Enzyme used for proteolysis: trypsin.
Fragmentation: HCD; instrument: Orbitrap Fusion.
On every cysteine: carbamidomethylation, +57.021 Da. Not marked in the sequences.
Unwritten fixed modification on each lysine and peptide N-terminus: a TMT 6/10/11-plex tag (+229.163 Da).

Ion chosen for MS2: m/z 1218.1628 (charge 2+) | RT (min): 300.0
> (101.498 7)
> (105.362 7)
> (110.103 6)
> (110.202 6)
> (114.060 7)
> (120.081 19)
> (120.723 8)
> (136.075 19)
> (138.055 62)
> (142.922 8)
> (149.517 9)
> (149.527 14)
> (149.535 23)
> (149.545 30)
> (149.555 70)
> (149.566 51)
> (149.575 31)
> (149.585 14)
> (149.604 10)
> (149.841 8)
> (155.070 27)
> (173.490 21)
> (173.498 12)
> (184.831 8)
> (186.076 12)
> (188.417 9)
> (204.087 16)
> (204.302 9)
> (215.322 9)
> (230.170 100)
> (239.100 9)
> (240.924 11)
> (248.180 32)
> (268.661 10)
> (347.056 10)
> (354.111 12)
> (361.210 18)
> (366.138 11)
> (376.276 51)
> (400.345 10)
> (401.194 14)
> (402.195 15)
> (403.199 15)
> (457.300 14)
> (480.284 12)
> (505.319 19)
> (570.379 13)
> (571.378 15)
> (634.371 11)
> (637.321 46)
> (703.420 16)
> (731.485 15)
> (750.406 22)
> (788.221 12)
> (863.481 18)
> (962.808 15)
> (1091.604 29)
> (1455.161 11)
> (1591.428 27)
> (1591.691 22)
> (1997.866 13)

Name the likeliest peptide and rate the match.
MFEILLDPNSEADLLEK, firm

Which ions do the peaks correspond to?
120.081 is imm F, 230.170 is whole tag, 361.210 is b1, 376.276 is y1, 480.284 is a2, 505.319 is y2, 637.321 is b3, 731.485 is y4, 750.406 is b4, 1091.604 is b7

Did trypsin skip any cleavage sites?
No missed cleavages.

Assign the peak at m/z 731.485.
That's y4 at m/z 731.485, in other words the last 4 residues (LLEK), charge 1+.

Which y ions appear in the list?
y1, y2 and y4.

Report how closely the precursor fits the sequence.
By calculation the m/z is 1218.1608, which means an error of +1.6 ppm.